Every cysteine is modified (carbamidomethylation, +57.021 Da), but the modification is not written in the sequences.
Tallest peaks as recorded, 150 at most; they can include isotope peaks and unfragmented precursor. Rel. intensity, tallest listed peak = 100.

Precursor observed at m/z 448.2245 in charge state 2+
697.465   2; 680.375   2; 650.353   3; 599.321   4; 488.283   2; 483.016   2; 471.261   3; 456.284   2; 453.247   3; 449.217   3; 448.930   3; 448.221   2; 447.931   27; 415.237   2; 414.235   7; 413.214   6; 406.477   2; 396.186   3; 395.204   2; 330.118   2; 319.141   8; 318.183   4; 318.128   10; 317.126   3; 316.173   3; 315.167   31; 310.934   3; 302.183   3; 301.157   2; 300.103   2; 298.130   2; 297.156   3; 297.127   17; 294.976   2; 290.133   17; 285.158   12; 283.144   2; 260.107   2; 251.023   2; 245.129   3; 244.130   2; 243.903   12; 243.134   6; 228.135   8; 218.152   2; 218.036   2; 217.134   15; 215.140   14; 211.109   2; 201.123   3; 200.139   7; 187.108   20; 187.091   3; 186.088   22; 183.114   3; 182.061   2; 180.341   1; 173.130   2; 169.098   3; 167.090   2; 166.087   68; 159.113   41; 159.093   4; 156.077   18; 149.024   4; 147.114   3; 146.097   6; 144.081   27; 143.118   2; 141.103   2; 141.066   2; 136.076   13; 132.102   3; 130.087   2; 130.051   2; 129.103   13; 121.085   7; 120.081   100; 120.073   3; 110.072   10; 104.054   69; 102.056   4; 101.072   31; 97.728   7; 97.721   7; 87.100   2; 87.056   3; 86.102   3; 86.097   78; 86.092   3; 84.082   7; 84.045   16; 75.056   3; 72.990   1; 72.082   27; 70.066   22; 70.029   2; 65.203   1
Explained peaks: y1 +F = 166.09, y2 +M = 297.13, b2 +SV = 187.11, b3 +Q = 315.17, b4 +V = 414.24, b5 +G = 471.26, b6 +Q = 599.32, b2-H2O = 169.10, b3-H2O = 297.16, b5-H2O = 453.25, a2 = 159.11, precursor^2+ = 448.22, int GQ = 186.09, int VQ-CO = 200.14, int VQ = 228.14, int QM = 260.11, int QVG = 285.16, int GQM = 317.13, int QVGQ = 413.21, imm(V) = 72.08, imm(Q-NH3) = 84.05, imm(Q) = 101.07, imm(M) = 104.05, imm(F) = 120.08, imm(F) iso1 = 121.09, y1 iso1 = 167.09, int GQ iso1 = 187.09, y2 iso1 = 298.13, b3 iso1 = 316.17, b4 iso1 = 415.24
Putative peptide: SVQVGQMF
Reliability: confident, 98%
Elemental formula: C39H62N10O12S | Calculated monoisotopic mass: 894.4269 Da | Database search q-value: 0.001 | Organism: Nematostella vectensis | Neutral mass: 894.434 Da | Cleavage: one end was not made by the enzyme

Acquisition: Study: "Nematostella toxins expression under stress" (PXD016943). The specimen is from Nematostella vectensis. The sample: material: whole polyps (3 females pooled); strain: North Carolina population; treatment: control (20 °C, normal conditions). The digestion used trypsin. Measured on Q Exactive (HCD).